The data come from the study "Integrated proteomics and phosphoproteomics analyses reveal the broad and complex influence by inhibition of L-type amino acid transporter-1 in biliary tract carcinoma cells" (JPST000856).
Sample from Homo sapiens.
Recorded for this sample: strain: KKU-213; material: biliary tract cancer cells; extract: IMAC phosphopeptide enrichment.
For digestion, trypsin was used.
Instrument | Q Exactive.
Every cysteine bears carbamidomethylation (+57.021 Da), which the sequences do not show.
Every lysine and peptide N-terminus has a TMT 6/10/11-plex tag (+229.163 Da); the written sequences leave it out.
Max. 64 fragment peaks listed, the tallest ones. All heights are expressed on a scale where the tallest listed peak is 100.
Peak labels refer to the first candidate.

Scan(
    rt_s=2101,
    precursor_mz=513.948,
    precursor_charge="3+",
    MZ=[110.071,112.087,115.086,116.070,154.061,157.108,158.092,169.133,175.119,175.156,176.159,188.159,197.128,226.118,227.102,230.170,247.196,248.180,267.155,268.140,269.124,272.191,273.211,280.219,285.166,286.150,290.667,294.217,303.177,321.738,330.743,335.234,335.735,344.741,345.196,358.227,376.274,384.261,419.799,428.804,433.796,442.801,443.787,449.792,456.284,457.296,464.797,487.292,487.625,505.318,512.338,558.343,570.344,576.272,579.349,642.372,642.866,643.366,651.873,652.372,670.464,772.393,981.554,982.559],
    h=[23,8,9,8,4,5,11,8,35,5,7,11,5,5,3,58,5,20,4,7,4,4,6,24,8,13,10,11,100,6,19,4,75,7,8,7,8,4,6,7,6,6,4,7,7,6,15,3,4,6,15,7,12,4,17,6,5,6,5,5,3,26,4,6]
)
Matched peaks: y1 at 175.119; y2 at 303.177; y5 at 576.272; y7 at 772.393; b1++ at 294.217; y1-H2O at 157.108; y1-NH3 at 158.092; y2-H2O at 285.166; y2-NH3 at 286.150; b2-H3PO4 at 670.464; b2-H3PO4++ at 335.735; b3-H3PO4++ at 384.261; b4-H3PO4++ at 433.796; b7-H3PO4++ at 570.344; imm(R-NH3) at 112.087; intact tag at 230.170
Call: KT(+79.97)PVASDQR [99%]
Molecular formula: C57[13C]8H113N16[15N]2O22P | Calculated mass: 1538.8224 Da | Backbone bonds with an ion: 5 of 8 | Species: Homo sapiens | Order not fixed by the main ion series: P3-V4, A5-D7